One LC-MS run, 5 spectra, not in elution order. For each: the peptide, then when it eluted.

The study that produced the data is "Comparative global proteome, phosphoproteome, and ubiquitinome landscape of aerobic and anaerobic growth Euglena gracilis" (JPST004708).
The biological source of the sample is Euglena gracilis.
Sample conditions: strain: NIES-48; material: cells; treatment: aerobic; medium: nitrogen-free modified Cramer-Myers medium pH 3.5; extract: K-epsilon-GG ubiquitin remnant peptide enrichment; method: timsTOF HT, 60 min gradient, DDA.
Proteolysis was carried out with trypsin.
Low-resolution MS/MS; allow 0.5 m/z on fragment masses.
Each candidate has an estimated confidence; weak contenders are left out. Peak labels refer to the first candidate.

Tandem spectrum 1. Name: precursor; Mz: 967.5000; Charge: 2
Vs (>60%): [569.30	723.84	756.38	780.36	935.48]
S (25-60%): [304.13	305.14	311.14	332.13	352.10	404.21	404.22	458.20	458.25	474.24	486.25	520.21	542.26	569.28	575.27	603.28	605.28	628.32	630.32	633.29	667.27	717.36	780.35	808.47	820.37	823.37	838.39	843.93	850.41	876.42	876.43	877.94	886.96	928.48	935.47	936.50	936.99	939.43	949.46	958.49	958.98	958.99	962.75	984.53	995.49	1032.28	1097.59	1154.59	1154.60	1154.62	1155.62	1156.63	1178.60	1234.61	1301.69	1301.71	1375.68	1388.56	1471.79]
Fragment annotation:
y(3) +TGK	305.14
y(4) +V	404.21
y(6) +SH	628.32
y(7) +Q	756.38
y(9) +EV	984.53
y(10) +L	1097.59
y(11) +G	1154.60
y(12) +F	1301.71
b(3) +LAM[Oxidation]	332.13
b(6) +IGM	633.29
b(7) +F	780.36
b(11)	1178.60
y(14)-18	1471.79
b(13)-18	1375.68
a(3)	304.13
a(5)	474.24
prec-18^2+	958.49
Sequence: LAM[Oxidation]IGMFGLEVQSHVTGK (confidence 95%)
RT (min): 47.3

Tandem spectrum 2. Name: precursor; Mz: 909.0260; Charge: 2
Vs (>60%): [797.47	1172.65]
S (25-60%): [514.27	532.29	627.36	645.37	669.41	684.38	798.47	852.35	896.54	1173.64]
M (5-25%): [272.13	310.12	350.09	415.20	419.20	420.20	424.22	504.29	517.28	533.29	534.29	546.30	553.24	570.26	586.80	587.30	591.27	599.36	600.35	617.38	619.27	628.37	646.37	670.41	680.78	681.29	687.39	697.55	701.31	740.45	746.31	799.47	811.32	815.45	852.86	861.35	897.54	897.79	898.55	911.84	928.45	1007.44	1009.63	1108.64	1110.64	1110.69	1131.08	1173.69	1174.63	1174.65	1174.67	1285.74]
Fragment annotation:
y(4)	517.28
y(6) +GI	687.39
y(7) +Q	815.45
y(8) +I	928.45
y(10) +PM[Oxidation]	1172.65
y(10)^2+	587.30
y(11) +I	1285.74
b(3) +TVA	272.13
b(4) +F	419.20
b(5) +L	532.29
b(6) +I	645.37
y(6)-18	669.41
y(7)-18	797.47
b(5)-18	514.27
b(6)-18	627.36
a(5)	504.29
a(6)	617.38
b(4) M+1	420.20
b(5) M+1	533.29
b(6)-18 M+1	628.37
b(6) M+1	646.37
y(7)-18 M+1	798.47
y(10) M+1	1173.64
Sequence: TVAFLIPM[Oxidation]IQGILTQR (confidence 99%)
RT (min): 56.5

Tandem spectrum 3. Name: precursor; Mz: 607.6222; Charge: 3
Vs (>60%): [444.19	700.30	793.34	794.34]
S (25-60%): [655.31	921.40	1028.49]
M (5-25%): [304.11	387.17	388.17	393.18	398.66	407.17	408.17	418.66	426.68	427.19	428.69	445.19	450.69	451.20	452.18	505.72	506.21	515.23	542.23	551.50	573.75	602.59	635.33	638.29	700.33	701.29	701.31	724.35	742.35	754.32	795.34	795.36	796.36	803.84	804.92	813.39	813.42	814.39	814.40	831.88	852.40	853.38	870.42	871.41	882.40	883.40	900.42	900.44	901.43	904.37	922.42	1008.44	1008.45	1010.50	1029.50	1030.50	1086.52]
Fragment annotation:
y(3) +PDR	387.17
y(4) +G	444.19
y(5)^2+ +Y	304.11
y(6) +W	793.34
y(7) +Q	921.40
y(8) +S	1008.44
y(14)^2+	831.88
b(7)	700.30
b(8) +L	813.42
b(8)^2+	407.17
b(9) +S	900.44
b(9)^2+	450.69
b(10) +Q	1028.49
y(4)-17	427.19
y(7)-17	904.37
b(9)-18	882.40
b(10)-18	1010.50
b(10)-18^2+	505.72
y(4) M+1	445.19
b(9) M+1	901.43
y(7) M+1	922.42
b(10) M+1	1029.50
Sequence: SAPKSDNLSQWYGPDR (confidence 99%)
RT (min): 23.0

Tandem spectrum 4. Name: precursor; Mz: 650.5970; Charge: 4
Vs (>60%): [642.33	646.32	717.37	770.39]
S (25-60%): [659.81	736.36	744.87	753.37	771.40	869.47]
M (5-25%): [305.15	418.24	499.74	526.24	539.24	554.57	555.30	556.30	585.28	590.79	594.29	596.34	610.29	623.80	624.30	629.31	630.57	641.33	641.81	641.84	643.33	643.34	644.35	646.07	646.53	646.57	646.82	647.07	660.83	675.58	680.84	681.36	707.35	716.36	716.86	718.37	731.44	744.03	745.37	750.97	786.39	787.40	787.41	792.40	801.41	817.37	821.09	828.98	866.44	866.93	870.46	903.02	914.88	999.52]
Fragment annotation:
y(3) +TGK	305.15
y(4) +I	418.24
y(5) +H	555.30
y(6) +S	642.33
y(7) +Q	770.39
y(8) +V	869.47
y(12)^2+	641.33
b(11)^2+	594.29
b(12)^2+ +M	659.81
b(13)^2+ +L	716.36
b(14)^2+ +G	744.87
b(15)^2+ +L	801.41
y(6)-18	624.30
y(7)-17	753.37
b(6)-17	681.36
y(13)^2+ or b(13)-18^2+	707.35
prec-18^4+	646.32
y(5) M+1	556.30
y(6) M+1	643.33
y(7) M+1	771.40
y(8) M+1	870.46
Sequence: EIKNGRLAM[Oxidation]SAMLGLEVQSHITGK (confidence 95%)
RT (min): 34.7

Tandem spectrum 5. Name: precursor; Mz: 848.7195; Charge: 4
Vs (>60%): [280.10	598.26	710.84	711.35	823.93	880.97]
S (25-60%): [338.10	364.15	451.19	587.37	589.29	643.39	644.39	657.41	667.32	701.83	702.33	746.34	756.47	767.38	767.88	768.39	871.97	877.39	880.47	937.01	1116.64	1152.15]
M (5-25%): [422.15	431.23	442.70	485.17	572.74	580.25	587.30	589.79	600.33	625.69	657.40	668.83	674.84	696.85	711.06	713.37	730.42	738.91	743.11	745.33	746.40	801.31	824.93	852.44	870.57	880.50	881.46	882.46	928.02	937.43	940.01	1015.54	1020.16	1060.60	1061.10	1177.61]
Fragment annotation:
y(2) +FN	280.10
y(5) +SYI	643.39
y(6) +S	730.42
y(7) +F	877.39
b(6)	713.37
b(8)^2+ +TS	451.19
b(10) +LY	1177.61
b(10)^2+	589.29
b(12)^2+ +WG	711.35
b(13)^2+ +L	767.88
b(14)^2+ +L	823.93
b(15)^2+ +L	880.97
b(16)^2+ +I	937.01
b(18)^2+ +FV	1060.60
b(19)^2+ +L	1116.64
b(20)^2+ +A	1152.15
b(16)-18^2+	928.02
Sequence: TVELNRTSLYWGLLLIFVLAVLFSSYIFN (confidence 99%)
RT (min): 64.6